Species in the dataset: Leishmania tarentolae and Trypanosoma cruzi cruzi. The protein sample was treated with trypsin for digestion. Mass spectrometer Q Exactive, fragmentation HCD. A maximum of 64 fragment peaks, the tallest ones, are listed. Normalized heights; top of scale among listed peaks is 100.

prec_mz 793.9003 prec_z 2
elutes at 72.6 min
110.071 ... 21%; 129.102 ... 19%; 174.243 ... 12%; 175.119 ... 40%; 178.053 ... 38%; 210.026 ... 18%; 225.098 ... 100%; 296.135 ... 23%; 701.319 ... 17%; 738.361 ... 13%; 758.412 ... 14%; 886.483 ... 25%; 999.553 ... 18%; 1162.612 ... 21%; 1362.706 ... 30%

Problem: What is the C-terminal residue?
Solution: Arginine, R.

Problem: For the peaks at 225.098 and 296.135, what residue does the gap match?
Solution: The match is alanine (A): gap 71.037, residue mass 71.037.

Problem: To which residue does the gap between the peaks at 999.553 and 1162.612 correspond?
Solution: Here the gap is 163.059, a match for tyrosine (Y) with its residue mass of 163.063.

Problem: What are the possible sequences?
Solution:
1. SHAEYIQQDVLQR [99%]

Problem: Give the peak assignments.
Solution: 175.119 y1; 758.412 y6; 886.483 y7; 999.553 y8; 1162.612 y9; 1362.706 y11; 225.098 b2; 296.135 b3; 701.319 b6; 110.071 H immonium

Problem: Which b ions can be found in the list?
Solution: b2, b3 and b6.

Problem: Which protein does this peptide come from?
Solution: Uncharacterized protein (LtaPh_1612200, A0A640KCQ4, Leishmania tarentolae), residues 1217 to 1229.

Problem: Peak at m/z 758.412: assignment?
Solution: For m/z 758.412, the assignment is y6: the last 6 residues (QDVLQR), charge 1+.

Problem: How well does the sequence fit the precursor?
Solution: The calculated m/z is 793.8997, so the error is +0.7 ppm.